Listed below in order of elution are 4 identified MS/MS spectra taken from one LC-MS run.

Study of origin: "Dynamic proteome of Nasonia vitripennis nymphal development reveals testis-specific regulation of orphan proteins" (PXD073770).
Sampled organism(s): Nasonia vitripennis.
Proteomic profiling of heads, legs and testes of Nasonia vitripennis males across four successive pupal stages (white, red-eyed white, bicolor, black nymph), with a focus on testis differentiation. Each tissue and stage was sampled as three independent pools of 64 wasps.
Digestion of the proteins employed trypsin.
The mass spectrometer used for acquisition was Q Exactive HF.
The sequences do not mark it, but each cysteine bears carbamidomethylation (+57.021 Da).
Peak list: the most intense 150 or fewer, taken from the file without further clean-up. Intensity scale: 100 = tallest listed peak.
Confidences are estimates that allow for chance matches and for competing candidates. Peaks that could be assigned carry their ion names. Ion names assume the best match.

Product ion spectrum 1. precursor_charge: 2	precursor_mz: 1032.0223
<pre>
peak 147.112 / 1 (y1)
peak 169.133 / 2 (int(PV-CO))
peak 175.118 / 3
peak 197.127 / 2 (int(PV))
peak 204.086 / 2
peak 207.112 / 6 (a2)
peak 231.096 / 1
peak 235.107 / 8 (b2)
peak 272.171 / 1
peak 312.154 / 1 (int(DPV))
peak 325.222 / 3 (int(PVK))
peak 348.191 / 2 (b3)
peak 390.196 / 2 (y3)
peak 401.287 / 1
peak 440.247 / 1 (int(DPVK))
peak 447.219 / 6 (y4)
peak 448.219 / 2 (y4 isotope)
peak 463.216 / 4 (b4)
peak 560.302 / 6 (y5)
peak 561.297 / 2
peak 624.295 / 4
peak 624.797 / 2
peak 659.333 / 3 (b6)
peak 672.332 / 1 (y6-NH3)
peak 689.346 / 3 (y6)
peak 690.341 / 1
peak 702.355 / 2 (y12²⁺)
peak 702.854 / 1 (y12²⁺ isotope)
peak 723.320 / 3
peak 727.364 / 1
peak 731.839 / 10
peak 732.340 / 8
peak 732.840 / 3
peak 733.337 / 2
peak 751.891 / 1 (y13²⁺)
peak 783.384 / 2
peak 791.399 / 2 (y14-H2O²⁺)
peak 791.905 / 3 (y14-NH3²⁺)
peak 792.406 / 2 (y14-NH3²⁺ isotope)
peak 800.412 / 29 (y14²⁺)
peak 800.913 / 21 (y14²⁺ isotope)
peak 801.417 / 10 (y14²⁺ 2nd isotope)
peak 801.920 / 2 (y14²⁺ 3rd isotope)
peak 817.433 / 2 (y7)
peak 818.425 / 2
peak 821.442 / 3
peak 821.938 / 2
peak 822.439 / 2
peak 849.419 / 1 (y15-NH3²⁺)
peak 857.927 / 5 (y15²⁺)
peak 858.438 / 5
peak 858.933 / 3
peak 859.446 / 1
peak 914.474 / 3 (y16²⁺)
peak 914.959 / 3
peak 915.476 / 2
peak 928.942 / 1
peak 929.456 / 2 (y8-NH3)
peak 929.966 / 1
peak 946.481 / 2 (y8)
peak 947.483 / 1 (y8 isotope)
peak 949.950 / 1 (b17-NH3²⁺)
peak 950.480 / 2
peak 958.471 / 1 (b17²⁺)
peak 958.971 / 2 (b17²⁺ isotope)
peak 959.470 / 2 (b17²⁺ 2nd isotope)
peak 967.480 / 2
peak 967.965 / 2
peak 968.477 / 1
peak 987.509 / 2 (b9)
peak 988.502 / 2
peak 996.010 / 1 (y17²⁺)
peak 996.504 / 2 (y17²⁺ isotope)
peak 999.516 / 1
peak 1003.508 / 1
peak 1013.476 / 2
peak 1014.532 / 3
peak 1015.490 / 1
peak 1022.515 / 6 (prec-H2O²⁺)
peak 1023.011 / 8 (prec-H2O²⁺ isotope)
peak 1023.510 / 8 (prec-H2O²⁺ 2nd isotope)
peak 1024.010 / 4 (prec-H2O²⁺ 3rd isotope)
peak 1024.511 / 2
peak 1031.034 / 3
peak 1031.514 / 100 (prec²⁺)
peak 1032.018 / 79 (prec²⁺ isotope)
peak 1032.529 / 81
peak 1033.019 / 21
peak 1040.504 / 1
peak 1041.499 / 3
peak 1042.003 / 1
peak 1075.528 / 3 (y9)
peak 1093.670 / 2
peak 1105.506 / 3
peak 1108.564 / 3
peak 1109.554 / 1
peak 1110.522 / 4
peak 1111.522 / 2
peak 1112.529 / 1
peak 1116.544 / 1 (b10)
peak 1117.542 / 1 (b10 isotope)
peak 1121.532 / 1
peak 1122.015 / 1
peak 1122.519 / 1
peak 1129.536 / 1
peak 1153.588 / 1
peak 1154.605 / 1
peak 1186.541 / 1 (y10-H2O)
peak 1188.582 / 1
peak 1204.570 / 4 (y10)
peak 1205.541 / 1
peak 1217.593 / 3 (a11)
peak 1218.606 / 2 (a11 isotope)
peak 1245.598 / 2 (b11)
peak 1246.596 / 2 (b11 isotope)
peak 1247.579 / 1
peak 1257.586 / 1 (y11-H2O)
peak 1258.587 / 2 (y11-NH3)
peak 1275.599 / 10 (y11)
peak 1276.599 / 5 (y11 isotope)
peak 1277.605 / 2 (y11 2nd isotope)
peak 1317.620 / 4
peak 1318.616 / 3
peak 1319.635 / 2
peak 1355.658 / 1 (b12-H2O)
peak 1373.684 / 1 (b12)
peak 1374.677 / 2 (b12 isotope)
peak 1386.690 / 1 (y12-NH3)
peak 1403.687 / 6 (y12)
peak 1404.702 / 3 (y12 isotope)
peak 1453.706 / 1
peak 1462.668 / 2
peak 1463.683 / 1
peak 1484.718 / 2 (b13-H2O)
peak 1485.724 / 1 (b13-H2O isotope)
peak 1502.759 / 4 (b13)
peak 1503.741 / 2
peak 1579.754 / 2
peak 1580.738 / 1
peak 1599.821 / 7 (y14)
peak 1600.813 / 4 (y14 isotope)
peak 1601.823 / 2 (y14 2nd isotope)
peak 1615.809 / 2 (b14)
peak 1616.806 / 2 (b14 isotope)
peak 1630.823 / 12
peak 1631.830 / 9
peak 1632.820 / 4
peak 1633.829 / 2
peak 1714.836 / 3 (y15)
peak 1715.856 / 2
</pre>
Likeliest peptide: AYIDPVKAEEEKELGNEK at M+1, probability 99%

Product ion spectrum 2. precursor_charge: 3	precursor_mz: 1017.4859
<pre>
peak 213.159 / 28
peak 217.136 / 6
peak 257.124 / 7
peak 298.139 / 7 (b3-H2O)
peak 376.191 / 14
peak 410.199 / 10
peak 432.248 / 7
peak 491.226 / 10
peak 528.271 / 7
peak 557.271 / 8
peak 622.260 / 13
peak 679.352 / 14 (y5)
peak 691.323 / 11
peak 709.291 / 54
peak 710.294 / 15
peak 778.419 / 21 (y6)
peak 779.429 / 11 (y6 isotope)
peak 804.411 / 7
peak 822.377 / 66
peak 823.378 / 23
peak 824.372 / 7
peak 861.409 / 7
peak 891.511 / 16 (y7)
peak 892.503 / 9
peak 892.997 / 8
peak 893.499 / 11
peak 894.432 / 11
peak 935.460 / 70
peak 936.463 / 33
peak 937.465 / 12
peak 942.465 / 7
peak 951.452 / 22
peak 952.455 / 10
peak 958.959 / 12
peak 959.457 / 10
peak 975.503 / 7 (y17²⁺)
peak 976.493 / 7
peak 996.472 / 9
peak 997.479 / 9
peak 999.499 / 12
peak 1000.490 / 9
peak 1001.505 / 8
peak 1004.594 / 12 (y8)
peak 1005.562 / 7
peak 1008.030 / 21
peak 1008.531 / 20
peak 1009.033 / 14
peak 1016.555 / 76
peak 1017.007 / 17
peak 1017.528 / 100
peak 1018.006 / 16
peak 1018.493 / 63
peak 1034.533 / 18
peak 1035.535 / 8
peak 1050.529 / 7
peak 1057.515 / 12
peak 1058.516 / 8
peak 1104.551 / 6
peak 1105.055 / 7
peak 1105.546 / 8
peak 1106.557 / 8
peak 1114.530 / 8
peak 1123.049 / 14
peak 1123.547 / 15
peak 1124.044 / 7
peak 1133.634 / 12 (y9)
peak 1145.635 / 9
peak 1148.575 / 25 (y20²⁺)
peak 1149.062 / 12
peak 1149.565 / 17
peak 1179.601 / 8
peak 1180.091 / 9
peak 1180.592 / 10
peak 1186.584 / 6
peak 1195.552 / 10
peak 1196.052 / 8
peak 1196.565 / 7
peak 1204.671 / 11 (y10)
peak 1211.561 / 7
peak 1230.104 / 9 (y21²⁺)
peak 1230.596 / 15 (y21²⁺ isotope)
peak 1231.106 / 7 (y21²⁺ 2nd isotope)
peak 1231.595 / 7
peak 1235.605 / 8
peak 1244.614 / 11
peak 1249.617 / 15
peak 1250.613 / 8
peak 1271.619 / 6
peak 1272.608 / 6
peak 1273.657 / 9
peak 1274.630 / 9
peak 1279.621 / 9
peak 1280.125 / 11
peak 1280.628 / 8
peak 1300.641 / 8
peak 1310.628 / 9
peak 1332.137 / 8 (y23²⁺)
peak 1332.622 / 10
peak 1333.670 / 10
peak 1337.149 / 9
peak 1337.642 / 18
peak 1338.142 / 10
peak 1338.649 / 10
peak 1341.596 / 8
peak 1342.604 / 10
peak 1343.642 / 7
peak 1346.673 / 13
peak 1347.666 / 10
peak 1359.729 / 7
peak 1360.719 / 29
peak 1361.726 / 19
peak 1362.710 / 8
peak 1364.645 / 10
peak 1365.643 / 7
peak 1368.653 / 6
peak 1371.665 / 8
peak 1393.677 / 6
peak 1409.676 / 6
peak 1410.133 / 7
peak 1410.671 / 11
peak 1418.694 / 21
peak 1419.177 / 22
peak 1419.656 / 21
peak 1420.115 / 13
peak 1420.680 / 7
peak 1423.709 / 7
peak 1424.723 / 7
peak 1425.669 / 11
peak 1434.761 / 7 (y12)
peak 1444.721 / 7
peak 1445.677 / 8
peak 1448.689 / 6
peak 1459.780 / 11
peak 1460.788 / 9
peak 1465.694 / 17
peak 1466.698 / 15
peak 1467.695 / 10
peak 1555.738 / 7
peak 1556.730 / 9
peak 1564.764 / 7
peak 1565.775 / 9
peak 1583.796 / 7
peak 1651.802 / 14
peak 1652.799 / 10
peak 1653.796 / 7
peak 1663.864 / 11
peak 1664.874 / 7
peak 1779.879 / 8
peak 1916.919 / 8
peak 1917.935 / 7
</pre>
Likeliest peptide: VTDAGM(ox)YSCVSNADKTEAELIVNYLNR at M+1, probability 90%

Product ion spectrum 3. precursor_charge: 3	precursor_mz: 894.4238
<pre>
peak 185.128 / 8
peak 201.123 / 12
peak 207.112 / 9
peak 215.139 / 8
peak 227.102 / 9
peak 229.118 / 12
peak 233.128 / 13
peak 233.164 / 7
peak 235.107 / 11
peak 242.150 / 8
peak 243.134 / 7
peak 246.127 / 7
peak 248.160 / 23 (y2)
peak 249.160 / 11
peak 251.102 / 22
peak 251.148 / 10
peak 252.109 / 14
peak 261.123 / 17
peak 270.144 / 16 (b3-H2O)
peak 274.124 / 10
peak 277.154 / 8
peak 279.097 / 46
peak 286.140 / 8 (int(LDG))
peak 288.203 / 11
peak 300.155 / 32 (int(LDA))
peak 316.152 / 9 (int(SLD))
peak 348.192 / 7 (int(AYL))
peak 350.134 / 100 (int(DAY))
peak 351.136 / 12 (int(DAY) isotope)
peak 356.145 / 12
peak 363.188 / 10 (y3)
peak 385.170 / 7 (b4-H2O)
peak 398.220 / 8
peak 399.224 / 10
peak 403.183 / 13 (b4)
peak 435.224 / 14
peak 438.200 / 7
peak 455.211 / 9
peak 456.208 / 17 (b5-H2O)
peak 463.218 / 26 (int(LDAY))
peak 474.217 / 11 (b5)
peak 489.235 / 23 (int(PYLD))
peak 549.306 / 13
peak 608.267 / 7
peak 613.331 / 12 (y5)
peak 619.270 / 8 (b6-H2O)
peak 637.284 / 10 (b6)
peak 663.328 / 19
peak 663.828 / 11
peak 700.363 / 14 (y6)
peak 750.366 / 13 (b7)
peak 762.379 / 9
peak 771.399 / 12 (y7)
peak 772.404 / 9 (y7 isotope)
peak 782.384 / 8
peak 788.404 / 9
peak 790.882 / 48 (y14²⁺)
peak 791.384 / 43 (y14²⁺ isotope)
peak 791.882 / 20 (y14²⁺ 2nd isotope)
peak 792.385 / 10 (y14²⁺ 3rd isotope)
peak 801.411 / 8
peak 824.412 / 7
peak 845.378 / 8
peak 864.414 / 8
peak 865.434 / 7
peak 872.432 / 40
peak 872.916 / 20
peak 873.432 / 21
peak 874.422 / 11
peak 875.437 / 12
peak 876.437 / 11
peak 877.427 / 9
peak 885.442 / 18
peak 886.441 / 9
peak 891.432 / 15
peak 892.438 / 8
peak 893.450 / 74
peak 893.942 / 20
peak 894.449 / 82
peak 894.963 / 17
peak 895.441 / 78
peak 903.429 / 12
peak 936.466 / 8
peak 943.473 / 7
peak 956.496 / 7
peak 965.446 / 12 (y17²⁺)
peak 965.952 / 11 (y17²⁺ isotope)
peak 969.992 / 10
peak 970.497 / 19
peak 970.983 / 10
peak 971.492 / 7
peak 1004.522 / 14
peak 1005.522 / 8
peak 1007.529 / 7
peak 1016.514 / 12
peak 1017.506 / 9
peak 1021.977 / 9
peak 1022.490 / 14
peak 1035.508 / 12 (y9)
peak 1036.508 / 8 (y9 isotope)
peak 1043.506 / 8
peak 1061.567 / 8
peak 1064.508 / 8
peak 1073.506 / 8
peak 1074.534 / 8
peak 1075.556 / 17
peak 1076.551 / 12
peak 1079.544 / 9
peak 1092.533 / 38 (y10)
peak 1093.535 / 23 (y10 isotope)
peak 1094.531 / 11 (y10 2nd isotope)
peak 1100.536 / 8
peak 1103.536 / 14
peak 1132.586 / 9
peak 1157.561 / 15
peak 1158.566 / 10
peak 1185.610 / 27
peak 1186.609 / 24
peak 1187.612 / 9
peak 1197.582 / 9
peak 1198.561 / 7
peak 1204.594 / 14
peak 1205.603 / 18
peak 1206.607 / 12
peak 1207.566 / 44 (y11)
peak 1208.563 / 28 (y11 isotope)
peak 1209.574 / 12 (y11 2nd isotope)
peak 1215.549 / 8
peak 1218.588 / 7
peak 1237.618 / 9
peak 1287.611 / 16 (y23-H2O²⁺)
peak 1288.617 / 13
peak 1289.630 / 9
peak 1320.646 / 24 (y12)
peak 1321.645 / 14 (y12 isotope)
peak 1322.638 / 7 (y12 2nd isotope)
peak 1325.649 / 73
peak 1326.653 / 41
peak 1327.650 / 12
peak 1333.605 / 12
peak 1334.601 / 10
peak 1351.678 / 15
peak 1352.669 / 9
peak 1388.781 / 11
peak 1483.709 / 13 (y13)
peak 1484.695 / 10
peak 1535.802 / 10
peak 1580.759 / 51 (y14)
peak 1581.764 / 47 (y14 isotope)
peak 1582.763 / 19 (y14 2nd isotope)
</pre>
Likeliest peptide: SSLDAYLADYPYLDGYTASHLDTK at M+2, probability 99%

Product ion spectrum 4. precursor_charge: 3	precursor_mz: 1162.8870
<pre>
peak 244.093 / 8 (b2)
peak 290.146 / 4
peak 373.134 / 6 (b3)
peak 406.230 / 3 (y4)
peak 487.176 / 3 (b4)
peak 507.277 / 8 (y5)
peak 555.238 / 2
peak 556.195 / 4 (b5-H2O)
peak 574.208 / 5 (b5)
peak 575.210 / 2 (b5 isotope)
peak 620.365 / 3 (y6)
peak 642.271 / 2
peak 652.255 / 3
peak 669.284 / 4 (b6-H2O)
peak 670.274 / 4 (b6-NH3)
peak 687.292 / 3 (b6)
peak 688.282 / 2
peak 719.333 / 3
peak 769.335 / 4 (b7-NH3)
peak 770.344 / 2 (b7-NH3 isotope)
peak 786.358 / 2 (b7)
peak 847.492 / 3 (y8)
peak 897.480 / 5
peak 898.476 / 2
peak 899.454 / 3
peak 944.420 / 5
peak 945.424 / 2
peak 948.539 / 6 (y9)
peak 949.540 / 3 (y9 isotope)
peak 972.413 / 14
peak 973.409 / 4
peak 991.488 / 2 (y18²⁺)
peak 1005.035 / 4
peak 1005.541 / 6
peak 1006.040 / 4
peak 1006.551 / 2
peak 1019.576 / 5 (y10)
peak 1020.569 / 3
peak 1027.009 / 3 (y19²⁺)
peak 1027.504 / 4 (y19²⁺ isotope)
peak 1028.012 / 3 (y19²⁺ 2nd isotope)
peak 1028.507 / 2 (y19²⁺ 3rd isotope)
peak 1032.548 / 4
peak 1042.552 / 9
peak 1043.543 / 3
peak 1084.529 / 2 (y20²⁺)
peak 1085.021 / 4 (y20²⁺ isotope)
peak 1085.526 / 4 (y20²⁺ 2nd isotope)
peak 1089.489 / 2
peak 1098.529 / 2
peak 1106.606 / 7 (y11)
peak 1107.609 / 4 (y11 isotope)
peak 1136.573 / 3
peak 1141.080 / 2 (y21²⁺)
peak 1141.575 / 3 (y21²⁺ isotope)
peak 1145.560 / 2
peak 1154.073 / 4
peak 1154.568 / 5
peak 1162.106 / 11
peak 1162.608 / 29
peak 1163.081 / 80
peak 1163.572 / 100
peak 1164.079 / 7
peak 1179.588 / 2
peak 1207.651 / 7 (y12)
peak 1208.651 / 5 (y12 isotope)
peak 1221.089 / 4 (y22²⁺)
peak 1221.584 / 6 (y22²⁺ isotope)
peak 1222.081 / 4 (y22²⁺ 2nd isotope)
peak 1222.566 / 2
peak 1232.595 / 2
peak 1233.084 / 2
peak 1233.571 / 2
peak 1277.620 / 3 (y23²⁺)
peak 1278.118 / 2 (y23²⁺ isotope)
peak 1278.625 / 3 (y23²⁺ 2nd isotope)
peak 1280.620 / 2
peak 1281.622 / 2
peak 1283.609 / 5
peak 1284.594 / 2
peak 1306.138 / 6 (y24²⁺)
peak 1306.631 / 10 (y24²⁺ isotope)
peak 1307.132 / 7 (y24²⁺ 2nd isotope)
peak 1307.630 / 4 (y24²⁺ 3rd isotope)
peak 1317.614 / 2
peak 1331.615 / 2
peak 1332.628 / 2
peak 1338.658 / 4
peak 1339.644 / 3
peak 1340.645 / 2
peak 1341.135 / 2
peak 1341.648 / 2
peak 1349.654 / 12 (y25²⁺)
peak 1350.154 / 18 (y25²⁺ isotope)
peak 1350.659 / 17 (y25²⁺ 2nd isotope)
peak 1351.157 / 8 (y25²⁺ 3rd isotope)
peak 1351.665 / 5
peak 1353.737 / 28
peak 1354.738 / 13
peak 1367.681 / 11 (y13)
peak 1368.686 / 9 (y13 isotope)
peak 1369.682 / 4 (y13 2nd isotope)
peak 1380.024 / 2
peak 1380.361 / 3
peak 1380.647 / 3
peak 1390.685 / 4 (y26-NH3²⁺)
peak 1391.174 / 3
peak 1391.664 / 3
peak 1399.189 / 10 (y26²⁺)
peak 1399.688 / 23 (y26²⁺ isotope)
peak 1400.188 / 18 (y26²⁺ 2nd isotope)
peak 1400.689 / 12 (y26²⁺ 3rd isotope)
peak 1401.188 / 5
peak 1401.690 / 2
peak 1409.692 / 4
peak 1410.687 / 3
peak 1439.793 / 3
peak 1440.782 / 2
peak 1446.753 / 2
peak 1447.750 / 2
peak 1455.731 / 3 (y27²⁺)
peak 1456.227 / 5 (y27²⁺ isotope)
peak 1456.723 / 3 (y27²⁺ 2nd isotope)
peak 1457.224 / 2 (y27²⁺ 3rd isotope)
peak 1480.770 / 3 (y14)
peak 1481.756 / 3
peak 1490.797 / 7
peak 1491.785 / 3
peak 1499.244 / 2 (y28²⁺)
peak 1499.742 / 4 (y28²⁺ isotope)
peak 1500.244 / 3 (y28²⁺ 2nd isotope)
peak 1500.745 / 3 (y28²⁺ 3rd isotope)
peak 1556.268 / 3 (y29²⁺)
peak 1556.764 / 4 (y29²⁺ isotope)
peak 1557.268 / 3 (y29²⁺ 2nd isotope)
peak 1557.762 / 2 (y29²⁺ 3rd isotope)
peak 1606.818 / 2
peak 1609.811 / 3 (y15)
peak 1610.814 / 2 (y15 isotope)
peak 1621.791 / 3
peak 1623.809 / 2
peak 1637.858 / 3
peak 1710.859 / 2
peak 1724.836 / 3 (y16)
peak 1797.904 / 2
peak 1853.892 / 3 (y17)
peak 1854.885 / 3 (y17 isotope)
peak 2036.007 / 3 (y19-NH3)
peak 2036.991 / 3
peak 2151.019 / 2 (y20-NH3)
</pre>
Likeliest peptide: NEENSIVSGLCIDAKEDEICTSATNLITSATK at M+3, probability 99%